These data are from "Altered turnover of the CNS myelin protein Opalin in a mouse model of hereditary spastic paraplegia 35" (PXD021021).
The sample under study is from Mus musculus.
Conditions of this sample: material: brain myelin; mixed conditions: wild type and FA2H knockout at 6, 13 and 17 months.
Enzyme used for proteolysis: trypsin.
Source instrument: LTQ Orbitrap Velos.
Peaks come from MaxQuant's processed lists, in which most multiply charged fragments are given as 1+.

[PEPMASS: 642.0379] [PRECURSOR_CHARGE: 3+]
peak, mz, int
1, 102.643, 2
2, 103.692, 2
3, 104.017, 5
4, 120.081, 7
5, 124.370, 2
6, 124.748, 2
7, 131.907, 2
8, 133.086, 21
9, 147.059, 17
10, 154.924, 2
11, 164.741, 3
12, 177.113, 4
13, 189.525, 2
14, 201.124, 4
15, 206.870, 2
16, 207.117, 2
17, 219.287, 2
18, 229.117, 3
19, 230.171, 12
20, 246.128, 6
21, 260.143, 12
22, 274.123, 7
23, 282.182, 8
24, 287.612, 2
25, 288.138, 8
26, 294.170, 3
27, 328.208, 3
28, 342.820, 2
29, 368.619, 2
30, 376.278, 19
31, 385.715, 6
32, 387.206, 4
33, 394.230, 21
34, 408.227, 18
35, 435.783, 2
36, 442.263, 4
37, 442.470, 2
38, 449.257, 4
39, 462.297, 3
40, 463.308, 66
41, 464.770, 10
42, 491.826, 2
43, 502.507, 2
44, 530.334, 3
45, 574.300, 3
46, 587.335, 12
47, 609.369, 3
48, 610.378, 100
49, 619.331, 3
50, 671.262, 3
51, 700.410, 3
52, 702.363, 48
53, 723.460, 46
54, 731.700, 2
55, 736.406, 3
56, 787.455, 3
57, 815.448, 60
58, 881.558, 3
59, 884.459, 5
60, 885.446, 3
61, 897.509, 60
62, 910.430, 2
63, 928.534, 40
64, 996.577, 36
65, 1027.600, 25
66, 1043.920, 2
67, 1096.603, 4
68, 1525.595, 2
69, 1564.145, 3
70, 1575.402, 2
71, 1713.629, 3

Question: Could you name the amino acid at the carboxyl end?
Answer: It is lysine (K).

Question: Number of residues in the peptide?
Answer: The peptide is 12 residues long.

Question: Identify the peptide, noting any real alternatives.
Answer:
1. DNK[TMT6plex]DLIVC[Propionamide]LFSK[TMT6plex] | very high, 99%

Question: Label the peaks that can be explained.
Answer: imm F (120.081); internal DL-CO (201.124); internal DL (229.117); cleaved tag (230.171); internal VC[Propionamide]-CO (246.128); internal C[Propionamide]L-CO (260.143); internal VC[Propionamide] (274.123); internal C[Propionamide]L (288.138); b3²⁺ (294.170); y1 (376.278); internal IVC[Propionamide] (387.206); b5²⁺ (408.227); y5²⁺ (449.257); y2 (463.308); b6²⁺ (464.770); b3 (587.335); y3 (610.378); b4 (702.363); y4 (723.460); a5 (787.455); b5 (815.448); y5 (897.509); b6 (928.534); y6 (996.577); b7 (1027.600)